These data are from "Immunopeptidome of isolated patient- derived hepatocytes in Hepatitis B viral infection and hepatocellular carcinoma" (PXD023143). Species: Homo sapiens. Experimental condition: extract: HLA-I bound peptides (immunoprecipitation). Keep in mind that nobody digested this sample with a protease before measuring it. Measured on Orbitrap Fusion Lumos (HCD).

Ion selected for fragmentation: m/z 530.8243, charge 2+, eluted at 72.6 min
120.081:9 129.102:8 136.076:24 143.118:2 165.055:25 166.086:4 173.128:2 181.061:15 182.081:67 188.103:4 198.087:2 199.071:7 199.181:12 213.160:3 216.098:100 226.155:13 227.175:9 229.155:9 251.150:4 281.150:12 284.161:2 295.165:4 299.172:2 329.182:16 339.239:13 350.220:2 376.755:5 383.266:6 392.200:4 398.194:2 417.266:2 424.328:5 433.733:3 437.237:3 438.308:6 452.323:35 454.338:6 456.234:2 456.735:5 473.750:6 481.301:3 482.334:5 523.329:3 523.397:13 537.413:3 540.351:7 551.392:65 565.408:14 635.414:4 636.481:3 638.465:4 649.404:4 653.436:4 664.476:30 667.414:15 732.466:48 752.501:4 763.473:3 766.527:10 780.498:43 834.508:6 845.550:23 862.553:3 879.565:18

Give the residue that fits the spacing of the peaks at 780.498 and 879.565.
The interval measures 99.067 and matches valine (V), residue mass 99.068.

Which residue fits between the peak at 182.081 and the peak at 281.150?
A gap of 99.069 fits valine (V), residue mass 99.068.

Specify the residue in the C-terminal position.
Tyrosine [Y].

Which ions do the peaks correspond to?
136.076 imm Y, 182.081 y1, 188.103 a2, 198.087 b2-H2O, 199.071 b2-NH3, 199.181 internal LL-CO, 213.160 internal LV, 216.098 b2, 226.155 internal PK, 227.175 internal LL, 281.150 y2, 329.182 b3, 339.239 internal LPK, 452.323 internal LPKL, 454.338 internal KLLV, 551.392 internal PKLLV, 635.414 y5, 649.404 b6-H2O, 667.414 b6, 732.466 y6, 752.501 a7, 763.473 b7-NH3, 780.498 b7, 845.550 y7, 879.565 b8

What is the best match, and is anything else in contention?
1. SQLPKLLVY | 99%

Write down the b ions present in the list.
b2, b3, b6, b7 and b8.

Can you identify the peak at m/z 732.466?
At m/z 732.466 the ion is y6, which denotes the last 6 residues (PKLLVY), charge 1+.